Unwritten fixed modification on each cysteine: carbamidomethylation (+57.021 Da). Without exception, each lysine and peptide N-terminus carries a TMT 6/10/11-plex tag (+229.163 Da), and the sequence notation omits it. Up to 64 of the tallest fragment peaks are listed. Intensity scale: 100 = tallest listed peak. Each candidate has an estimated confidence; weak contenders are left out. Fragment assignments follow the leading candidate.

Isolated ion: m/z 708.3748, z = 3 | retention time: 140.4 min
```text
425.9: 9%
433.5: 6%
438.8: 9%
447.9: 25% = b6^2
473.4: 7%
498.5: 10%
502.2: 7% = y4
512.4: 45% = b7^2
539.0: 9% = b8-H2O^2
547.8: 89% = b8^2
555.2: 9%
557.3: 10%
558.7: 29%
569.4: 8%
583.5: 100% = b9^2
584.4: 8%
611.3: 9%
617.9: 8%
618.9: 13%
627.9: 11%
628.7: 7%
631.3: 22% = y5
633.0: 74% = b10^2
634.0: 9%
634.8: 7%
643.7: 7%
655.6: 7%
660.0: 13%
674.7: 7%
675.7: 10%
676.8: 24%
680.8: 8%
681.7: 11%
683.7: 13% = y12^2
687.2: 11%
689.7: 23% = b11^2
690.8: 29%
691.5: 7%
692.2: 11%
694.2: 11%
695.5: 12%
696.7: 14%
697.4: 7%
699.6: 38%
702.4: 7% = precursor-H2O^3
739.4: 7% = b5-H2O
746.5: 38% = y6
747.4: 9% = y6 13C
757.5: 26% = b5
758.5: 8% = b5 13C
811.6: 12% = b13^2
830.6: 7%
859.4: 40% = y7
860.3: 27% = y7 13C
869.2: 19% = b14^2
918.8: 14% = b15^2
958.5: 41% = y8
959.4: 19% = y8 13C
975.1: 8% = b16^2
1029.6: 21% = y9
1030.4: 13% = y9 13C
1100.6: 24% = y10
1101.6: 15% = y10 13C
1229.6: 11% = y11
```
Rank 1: VPETTHEAAVIDEDVLR (confident)
PTMs: only the fixed ones
Formula: C89[13C]4H152N23[15N]O32
Intensity explained: 66%
Backbone bonds with an ion: 12 of 16
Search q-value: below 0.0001

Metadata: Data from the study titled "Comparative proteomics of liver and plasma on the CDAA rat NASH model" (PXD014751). The sample is from Rattus norvegicus. Sample conditions: strain: Han Wistar (RjHan:WI); time: 12 weeks on diet; diet: CDAA and CSAA animals mixed in one TMT plex. Cleavage enzyme: trypsin. MS/MS on Orbitrap Fusion Lumos, fragmentation by CID. Fragment m/z values are accurate only to about 0.5.